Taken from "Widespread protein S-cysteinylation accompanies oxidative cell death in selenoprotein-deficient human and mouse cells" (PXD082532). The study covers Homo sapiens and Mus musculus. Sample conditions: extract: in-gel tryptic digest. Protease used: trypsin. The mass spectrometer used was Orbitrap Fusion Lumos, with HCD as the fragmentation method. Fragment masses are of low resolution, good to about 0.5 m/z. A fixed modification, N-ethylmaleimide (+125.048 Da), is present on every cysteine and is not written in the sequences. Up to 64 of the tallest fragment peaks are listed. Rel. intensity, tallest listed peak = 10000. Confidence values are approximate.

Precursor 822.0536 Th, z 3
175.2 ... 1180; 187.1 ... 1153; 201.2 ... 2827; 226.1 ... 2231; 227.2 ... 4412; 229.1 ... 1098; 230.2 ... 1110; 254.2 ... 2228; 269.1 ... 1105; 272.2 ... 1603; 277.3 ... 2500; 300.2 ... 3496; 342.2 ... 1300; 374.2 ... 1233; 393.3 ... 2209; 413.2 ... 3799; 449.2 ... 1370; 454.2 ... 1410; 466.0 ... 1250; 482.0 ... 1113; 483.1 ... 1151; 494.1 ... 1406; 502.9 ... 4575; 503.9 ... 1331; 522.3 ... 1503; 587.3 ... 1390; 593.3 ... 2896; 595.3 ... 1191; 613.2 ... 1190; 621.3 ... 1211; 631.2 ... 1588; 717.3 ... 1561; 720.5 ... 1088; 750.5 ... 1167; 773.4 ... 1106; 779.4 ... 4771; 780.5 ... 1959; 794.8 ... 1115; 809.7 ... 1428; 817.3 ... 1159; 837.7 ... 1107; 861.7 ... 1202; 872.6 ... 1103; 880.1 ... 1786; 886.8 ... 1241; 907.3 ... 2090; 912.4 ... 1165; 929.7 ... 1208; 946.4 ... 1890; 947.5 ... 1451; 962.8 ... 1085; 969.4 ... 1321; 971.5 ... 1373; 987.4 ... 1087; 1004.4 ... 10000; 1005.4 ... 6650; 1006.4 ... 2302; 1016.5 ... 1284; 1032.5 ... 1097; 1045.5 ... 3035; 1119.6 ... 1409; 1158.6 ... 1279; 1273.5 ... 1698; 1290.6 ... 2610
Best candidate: ACLISLGYDIGNDPQGEAEFAR (secure, 99%)
Modified residues: only the fixed ones
Calculated monoisotopic mass: 2463.1376 Da
Precursor mass error: +0.5 ppm
Intensity explained: 44%
Cleavages seen: 12 of 21
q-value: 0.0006
Neutral mass: 2463.139 Da
Order not fixed by the main ion series: A1-C2, I4-S5, L6-Y8, D9-I10, G11-N12, Q15-E17, F20-A21
Annotated peaks: y1 (175.2); y3 (393.3); y4 (522.3); y5 (593.3); y8 2+ (454.2); y9 (1004.4); y9 2+ (502.9); y10 (1119.6); y12 (1290.6); b2 (300.2); b3 (413.2); b5 (613.2); b8 (946.4); y2-NH3 (229.1); b5-H2O (595.3); a2 (272.2); y7 or b14 2+ (779.4); b8 isotope (947.5); y9 isotope (1005.4)